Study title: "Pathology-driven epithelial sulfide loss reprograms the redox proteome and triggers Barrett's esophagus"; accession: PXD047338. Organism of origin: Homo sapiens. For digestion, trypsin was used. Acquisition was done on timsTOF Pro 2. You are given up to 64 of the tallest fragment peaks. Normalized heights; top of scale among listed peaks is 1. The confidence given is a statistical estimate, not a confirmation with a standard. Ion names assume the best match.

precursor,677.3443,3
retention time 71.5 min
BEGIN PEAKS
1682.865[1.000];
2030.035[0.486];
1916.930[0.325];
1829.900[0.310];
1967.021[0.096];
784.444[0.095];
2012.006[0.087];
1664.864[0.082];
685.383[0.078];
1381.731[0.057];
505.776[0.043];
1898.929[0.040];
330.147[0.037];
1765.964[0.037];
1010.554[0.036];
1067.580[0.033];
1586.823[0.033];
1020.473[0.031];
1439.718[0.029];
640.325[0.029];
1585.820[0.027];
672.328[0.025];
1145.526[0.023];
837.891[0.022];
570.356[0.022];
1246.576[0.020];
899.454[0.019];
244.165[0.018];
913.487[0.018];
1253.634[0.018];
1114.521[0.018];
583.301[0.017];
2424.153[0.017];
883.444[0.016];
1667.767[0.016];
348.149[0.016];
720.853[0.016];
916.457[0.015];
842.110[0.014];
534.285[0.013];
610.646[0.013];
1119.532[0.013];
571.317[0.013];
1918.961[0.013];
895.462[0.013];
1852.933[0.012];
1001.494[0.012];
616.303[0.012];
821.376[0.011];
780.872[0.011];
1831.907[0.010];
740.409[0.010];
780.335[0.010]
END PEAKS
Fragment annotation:
m/z 244.165: y2 +PK
m/z 570.356: y5 +VNL
m/z 685.383: y6 +D
m/z 784.444: y7 +V
m/z 913.487: y8 +E
m/z 1010.554: y9 +P
m/z 505.776: y9^2
m/z 1067.580: y10 +G
m/z 534.285: y10^2
m/z 1253.634: y12 +GE
m/z 1381.731: y13 +K
m/z 1585.820: y15 +GF
m/z 1682.865: y16 +P
m/z 1829.900: y17 +M[Oxidation]
m/z 1916.930: y18 +S
m/z 1020.473: b10
m/z 1246.576: b12 +PE
m/z 1664.864: y16-H2O
m/z 1852.933: y18-CH4SO
m/z 1898.929: y18-H2O
m/z 330.147: b3-H2O
m/z 899.454: b9-CH4SO
m/z 616.303: int PGFKGE
m/z 1586.823: y15+i
Top candidate: ISM[Oxidation]PGFKGEGPEVDVNLPK (confidence 99%)
Modified residues: oxidation on M3
Mass error: -3.9 ppm
Explained intensity: 68%
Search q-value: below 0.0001
From protein: Neuroblast differentiation-associated protein AHNAK (AHNAK, Q09666)
Species: Homo sapiens
Residues whose order the peaks leave open: G5-F6, G8-E9, V15-L17, P18-K19